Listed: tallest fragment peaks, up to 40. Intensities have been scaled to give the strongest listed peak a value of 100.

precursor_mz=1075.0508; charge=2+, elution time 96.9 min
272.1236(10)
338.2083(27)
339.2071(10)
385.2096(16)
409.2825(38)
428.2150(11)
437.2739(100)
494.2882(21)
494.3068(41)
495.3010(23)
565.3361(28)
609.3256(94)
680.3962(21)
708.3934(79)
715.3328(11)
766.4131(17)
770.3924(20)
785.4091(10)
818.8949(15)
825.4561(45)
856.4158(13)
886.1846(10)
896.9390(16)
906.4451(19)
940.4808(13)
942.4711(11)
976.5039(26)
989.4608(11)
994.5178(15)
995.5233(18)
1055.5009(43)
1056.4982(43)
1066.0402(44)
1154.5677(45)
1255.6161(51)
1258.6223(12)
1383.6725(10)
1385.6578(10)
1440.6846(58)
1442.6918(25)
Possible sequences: none found

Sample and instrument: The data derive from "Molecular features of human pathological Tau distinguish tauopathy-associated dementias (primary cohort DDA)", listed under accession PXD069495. The sample material stems from Homo sapiens. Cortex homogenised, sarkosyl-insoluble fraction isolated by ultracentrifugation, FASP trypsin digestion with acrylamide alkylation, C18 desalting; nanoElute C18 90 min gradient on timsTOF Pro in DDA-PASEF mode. Recorded for this sample: material: cerebral cortex; clinical group: chronic traumatic encephalopathy; extract: sarkosyl-insoluble fraction. Digestion: trypsin. The measurements were made on timsTOF Pro.